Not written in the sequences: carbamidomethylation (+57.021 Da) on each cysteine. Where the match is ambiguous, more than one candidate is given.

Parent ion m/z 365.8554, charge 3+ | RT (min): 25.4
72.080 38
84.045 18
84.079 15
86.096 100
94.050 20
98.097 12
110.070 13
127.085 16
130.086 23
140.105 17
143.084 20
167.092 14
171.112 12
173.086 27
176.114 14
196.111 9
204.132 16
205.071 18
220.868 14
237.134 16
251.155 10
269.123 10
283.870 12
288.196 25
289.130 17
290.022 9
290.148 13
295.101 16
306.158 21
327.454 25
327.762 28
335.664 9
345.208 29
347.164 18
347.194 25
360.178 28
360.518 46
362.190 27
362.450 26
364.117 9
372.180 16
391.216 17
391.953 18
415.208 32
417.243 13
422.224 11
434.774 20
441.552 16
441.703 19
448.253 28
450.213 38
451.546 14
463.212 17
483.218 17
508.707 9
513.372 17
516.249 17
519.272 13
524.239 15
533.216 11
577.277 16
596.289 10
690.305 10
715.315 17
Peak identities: 306.158 -> y2, 519.272 -> y4, 450.213 -> y8^2, 140.105 -> b1, 391.216 -> b4, 196.111 -> b4^2, 577.277 -> b6, 289.130 -> y2-NH3, 441.703 -> y8-NH3^2, 360.178 -> precursor-NH3^3, 72.080 -> imm(V), 84.045 -> imm(E-H2O), 86.096 -> imm(L/I), 110.070 -> imm(H)
Candidate peptides:
- [Delta:H(2)C(2)]-LGGHGENVMR, 0.55

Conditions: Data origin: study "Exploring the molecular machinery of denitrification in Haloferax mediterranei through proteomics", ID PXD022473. Sample source (organism): Haloferax mediterranei ATCC 33500. Conditions of this sample: strain: R-4 (ATCC 33500); material: membrane fraction (detergent micelles); genotype: wild type; treatment: anaerobic with 50 mM nitrate (denitrifying); time: 6 days anaerobic incubation; medium: 20% salt water with 0.5% yeast extract; extract: Triton X-100 solubilised membrane proteins; method: reversed-phase peptide LC, positive ESI QTOF, Auto MS/MS. The peptides come from proteins digested with trypsin. The fragmentation method was CID.